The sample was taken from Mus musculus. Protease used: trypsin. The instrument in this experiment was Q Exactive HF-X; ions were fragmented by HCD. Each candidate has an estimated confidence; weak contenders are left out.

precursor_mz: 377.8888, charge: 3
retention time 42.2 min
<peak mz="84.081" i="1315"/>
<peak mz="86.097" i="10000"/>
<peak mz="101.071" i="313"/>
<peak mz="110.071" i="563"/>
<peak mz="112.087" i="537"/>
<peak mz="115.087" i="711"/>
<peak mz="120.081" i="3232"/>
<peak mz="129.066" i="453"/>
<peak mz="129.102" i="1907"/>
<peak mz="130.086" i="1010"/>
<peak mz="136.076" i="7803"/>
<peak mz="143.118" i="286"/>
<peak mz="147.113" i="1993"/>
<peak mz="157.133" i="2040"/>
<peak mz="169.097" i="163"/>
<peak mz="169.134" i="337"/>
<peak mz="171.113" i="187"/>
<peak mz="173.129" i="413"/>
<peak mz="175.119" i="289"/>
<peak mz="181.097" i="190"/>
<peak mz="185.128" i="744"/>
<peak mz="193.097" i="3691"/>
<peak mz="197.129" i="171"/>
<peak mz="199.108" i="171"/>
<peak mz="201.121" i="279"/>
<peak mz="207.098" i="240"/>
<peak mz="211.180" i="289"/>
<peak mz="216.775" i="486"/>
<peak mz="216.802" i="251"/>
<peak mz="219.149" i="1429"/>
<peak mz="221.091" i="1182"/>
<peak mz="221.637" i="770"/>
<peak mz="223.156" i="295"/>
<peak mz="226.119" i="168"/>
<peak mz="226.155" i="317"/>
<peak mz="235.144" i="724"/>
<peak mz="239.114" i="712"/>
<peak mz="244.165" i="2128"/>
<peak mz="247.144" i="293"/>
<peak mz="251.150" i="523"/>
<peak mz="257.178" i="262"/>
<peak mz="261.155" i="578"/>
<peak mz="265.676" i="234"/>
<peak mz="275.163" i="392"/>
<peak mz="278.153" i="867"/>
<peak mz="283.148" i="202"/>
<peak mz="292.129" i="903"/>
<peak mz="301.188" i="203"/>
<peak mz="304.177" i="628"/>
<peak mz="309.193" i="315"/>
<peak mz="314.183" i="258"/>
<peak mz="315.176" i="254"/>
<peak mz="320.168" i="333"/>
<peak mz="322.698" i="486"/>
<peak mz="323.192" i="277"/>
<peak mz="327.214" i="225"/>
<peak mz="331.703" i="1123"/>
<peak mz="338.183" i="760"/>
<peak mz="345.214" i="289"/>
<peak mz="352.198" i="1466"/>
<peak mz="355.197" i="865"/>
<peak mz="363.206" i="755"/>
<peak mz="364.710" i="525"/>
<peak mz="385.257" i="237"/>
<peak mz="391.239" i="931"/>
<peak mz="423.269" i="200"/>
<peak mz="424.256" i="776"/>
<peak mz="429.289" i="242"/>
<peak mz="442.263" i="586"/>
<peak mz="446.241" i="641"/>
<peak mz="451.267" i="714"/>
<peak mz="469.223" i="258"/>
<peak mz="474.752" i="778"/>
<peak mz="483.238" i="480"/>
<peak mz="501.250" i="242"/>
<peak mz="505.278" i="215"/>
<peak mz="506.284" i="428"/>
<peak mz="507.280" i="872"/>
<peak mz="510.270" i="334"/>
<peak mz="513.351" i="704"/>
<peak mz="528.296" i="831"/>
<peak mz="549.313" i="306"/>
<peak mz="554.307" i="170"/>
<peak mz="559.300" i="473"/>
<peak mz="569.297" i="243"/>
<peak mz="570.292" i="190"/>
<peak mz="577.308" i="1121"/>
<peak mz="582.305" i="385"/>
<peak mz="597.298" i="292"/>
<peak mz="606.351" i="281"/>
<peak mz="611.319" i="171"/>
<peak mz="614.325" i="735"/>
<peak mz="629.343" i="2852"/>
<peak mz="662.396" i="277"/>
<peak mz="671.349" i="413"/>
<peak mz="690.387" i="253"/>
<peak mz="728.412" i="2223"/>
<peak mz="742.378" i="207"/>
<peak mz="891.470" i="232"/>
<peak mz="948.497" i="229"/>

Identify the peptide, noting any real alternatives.
GLRYSLPTPK - 99%

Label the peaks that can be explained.
84.081 immonium K-NH3; 86.097 immonium L/I; 112.087 immonium R-NH3; 129.102 y1-H2O; 130.086 y1-NH3; 136.076 immonium Y; 143.118 a2; 147.113 y1; 171.113 b2; 221.637 y4 2+; 226.155 y2-H2O; 244.165 y2; 327.214 b3; 345.214 y3; 424.256 y4-H2O; 442.263 y4; 549.313 a5; 559.300 b5-H2O; 577.308 b5; 662.396 a6; 690.387 b6

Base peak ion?
m/z 86.097 is immonium L/I: the immonium ion of leucine or isoleucine.

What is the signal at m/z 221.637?
Peak at m/z 221.637, assigned y4 2+: the last 4 residues (PTPK), charge 2+.

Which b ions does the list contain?
b2, b3, b5 and b6.